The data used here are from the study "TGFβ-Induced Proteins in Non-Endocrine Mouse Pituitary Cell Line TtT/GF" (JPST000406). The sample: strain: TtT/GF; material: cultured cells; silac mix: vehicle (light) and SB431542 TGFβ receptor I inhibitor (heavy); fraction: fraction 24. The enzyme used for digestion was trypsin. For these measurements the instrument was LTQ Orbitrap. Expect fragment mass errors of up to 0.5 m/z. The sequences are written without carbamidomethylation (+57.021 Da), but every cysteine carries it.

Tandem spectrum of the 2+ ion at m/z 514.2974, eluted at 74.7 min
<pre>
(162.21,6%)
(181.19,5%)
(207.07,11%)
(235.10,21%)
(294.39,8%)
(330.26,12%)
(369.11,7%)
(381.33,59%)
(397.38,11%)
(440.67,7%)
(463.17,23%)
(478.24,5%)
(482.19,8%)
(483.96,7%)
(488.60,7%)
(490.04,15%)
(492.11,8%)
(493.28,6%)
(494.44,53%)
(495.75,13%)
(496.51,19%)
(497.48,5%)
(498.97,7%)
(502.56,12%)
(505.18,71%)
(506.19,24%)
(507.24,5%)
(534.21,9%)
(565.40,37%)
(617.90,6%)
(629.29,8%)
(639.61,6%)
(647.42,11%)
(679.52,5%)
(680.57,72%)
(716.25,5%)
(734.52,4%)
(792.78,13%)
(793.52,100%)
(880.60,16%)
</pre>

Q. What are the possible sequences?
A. {"FSLDALSLR[Label:13C(6)]": "firm"}

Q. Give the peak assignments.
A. {"y7": 793.52, "y6": 680.57, "parent-H2O 2+": 505.18, "y3": 381.33, "y4": 494.44, "y5": 565.40, "b4": 463.17, "b2": 235.10, "y8": 880.60, "b3-H2O": 330.26, "y7 2+": 397.38, "b6": 647.42, "a2": 207.07, "b5": 534.21, "y2": 294.39, "y1": 181.19, "b7": 734.52}

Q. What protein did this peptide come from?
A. Cytoplasmic dynein 1 light intermediate chain 1 (Dync1li1, Q8R1Q8), residues 134 to 142.

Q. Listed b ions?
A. b2, b4, b5, b6 and b7.